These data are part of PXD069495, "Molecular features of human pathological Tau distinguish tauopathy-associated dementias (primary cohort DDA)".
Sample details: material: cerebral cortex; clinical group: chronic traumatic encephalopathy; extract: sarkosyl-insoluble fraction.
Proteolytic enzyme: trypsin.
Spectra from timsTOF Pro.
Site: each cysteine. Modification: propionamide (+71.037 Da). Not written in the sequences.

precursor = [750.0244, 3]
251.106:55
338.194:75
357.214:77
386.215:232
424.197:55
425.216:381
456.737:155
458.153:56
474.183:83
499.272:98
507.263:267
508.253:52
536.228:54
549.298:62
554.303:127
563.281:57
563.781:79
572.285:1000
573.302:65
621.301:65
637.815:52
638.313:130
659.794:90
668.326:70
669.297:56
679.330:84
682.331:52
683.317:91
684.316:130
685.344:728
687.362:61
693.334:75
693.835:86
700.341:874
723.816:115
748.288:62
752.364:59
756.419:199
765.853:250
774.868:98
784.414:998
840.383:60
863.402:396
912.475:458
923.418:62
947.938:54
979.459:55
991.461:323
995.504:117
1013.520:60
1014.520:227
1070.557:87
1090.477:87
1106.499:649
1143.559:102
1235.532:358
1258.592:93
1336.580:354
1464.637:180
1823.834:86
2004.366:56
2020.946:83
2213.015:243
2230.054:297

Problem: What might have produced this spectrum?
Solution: TQRPAMVQTEDQYQFSYR
ID confidence: almost certain

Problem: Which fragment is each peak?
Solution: 425.216 y3+ +SYR, 572.285 y4+ +F, 700.341 y5+ +Q, 863.402 y6+ +Y, 991.461 y7+ +Q, 1106.499 y8+ +D, 1235.532 y9+ +E, 1336.580 y10+ +T, 1464.637 y11+ +Q, 386.215 b3+ +TQR, 554.303 b5+ +PA, 685.344 b6+ +M, 784.414 b7+ +V, 912.475 b8+ +Q, 456.737 b8++, 1013.520 b9+ +T, 507.263 b9++, 693.334 b12++ +EDQ, 774.868 b13++ +Y, 1823.834 b15+ +QF, 682.331 y5-H2O+, 683.317 y5-NH3+, 659.794 y10-H2O++, 723.816 y11-H2O++, 923.418 y15-NH3++, 995.504 b9-H2O+, 684.316 b12-H2O++, 765.853 b13-H2O++, 756.419 a7+, 474.183 QTED internal, 693.835 b12++ isotope